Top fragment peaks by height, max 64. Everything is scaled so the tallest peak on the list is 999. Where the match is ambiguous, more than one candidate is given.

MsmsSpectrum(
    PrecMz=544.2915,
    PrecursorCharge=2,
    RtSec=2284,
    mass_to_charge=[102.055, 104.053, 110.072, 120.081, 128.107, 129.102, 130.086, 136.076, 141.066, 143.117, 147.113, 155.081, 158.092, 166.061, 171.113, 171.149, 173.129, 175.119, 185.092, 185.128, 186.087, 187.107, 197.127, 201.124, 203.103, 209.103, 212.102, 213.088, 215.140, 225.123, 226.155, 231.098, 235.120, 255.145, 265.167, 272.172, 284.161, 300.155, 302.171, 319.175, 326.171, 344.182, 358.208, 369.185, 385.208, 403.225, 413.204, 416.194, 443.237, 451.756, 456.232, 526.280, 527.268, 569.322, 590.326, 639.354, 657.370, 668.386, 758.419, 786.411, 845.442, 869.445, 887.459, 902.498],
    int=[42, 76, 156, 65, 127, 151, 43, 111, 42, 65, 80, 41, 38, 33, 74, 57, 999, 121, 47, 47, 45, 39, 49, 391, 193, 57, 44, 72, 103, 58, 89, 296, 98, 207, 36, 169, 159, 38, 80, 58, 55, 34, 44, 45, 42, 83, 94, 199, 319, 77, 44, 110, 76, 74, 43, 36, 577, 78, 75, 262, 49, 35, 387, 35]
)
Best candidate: SLTELTGNPR
Posterior probability: 99%
Mass error: +1.4 ppm
Matched intensity: 64%
Bond coverage: 6 of 9
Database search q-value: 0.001
Precursor neutral mass: 1086.568 Da
Residues the ladder does not order: S1-L2, L5-T6, G7-N8
Peak annotations: y(1) = 175.12, y(2) = 272.17, y(4) = 443.24, y(6) = 657.37, y(7) = 786.41, y(8) = 887.46, b(2) = 201.12, b(3) = 302.17, y(1)-17 = 158.09, y(2)-17 = 255.15, y(3)-17 = 369.19, y(6)-18 = 639.35, y(8)-18 = 869.45, b(3)-18 = 284.16, b(4)-18 = 413.20, a(2) = 173.13, internal LT-18 = 197.13, internal TE-28 = 203.10, internal NP = 212.10, internal TE-18 = 213.09, internal LT = 215.14, internal TE = 231.10, internal LTE-18 = 326.17, internal LTE = 344.18, imm(E) = 102.06

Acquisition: For digestion, trypsin was used. Fragment spectra were generated by HCD and measured on Q Exactive HF.